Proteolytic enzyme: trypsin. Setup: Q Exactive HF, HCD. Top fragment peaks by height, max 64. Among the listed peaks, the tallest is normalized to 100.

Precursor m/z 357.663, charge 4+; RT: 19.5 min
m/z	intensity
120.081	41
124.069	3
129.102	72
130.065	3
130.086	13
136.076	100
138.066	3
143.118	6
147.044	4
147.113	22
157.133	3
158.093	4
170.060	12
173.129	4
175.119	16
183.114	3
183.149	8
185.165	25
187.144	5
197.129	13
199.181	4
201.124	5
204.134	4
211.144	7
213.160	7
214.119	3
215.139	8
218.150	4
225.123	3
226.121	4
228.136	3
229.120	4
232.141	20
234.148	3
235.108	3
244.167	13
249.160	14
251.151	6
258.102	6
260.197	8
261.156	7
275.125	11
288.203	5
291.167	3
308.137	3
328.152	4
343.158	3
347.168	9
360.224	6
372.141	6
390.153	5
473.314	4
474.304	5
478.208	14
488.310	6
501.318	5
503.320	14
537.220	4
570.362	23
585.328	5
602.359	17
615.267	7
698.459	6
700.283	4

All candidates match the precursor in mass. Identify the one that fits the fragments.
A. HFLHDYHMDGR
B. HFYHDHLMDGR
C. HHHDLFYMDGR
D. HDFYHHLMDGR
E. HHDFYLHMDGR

E, i.e. HHDFYLHMDGR.

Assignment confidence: 0.99
Peak annotations:
120.081	immonium F
136.076	immonium Y
138.066	b2 2+
158.093	y1-NH3
175.119	y1
232.141	y2
275.125	b2
308.137	y5 2+
347.168	y3
372.141	b3-H2O
390.153	b3
478.208	y4
537.220	b4
615.267	y5
700.283	b5